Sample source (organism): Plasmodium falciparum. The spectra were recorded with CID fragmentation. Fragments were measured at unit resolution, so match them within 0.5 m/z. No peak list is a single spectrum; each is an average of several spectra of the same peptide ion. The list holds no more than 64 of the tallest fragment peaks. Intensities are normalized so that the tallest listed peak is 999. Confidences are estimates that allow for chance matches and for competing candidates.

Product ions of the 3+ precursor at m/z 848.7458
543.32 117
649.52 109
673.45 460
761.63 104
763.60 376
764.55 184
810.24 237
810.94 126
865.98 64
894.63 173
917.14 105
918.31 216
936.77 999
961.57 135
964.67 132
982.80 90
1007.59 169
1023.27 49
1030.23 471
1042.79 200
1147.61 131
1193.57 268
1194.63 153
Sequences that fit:
1. AGANFVIC[Carbamidomethyl]QWGFDDEANYLLLK (strong, 90%)
Mods: carbamidomethylation on C8
Bonds covered: 8 of 21
Order taken from the database: A1-F5, V6-I7, C8-Q9, G11-F12, D13-A16, L19-K22
Ions assigned:
| m/z | ion |
|---|---|
| 649.52 | y5 |
| 763.60 | y6 |
| 1193.57 | y10 |
| 936.77 | y15^2 |
| 1042.79 | y17^2 |
| 673.45 | b7 |
| 961.57 | b9 |
| 1147.61 | b10 |
| 1030.23 | b18^2 |
| 543.32 | b6-NH3 |
| 764.55 | y6 iso1 |
| 1194.63 | y10 iso1 |